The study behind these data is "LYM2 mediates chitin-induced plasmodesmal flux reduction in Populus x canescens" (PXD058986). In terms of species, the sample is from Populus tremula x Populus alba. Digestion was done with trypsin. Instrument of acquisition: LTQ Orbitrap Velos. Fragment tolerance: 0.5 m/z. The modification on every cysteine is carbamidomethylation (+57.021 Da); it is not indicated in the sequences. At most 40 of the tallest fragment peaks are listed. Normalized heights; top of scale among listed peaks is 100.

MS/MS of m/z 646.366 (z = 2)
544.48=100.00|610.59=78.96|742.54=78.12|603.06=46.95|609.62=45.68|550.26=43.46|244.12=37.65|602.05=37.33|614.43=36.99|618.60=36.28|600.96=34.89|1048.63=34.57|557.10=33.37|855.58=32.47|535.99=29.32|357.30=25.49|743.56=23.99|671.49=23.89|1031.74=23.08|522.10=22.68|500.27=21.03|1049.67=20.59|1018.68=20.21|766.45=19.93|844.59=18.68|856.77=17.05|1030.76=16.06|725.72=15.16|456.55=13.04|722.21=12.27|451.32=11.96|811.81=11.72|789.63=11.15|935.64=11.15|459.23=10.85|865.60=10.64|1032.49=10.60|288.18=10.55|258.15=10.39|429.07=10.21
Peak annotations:
y2	244.12
y3	357.30
y6	671.49
y7	742.54
y8	855.58
y9	1018.68
b5	550.26
b9	935.64
b10	1048.63
y7 isotope	743.56
y8 isotope	856.77
b10 isotope	1049.67
Sequence: VSSYLANTVLPK
Assignment confidence: 99%
Elemental formula: C59H98N14O18
Theoretical neutral mass: 1290.7184 Da
Share of listed intensity explained: 33%
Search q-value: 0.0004
Precursor neutral mass: 1290.717 Da